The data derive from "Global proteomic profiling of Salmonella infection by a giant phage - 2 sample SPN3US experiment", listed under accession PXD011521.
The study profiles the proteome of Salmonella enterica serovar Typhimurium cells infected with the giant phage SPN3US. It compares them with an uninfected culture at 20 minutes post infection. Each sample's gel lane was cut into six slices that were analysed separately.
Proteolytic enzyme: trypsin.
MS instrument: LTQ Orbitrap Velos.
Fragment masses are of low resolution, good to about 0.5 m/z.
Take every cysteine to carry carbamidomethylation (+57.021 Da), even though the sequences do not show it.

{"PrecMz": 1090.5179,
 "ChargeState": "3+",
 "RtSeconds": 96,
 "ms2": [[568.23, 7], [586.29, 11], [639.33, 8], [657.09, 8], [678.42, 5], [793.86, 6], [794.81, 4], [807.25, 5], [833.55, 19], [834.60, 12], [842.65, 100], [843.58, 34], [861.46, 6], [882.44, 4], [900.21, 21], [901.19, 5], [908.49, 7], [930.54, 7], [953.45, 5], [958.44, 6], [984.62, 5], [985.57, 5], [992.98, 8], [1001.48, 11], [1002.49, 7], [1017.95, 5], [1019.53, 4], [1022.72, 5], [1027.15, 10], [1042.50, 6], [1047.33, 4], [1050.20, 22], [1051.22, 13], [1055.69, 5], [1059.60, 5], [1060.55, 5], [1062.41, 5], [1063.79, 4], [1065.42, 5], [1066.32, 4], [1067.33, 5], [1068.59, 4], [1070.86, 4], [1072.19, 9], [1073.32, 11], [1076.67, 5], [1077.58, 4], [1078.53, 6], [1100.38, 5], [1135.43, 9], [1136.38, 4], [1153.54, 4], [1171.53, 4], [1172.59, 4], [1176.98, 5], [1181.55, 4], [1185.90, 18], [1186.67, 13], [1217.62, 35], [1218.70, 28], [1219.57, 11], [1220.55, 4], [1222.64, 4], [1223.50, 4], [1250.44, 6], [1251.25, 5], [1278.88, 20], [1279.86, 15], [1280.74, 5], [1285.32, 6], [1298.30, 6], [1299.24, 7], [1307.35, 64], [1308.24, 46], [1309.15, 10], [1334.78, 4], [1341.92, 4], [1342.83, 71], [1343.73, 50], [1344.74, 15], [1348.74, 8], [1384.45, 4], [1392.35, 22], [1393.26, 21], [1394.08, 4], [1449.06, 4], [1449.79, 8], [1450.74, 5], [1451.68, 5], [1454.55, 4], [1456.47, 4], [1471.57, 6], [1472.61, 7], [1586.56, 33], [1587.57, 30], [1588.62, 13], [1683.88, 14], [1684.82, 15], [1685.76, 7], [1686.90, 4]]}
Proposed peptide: GDGEQVAGGETVANWDPHTMPVITEVSGFIR
ID confidence: 45%
Lower-ranked matches: GDGEQVAGGETVANWDPHTMPVITEVAGYIR (45%)
Precursor neutral mass: 3268.532 Da
Labelled peaks for the first candidate: 568.23 -> b6-H2O, 586.29 -> b6 or b13^2, 657.09 -> b7, 678.42 -> y6, 807.25 -> y7, 833.55 -> y15-H2O^2 or b17-H2O^2, 842.65 -> y15^2 or b17^2, 900.21 -> b10 or y16^2, 908.49 -> y8, 992.98 -> y17^2, 1001.48 -> b11, 1002.49 -> b11 13C, 1027.15 -> b20^2, 1050.20 -> y18^2, 1100.38 -> b12, 1135.43 -> y20^2, 1171.53 -> b13, 1181.55 -> b23^2, 1185.90 -> y21^2, 1217.62 -> y11, 1218.70 -> y11 13C, 1278.88 -> y23^2, 1307.35 -> y24^2, 1342.83 -> y25^2, 1348.74 -> y12, 1392.35 -> y26^2, 1449.79 -> y13, 1450.74 -> y13 13C, 1471.57 -> b15, 1472.61 -> b15 13C, 1586.56 -> b16 or y14, 1683.88 -> y15, 1684.82 -> y15 13C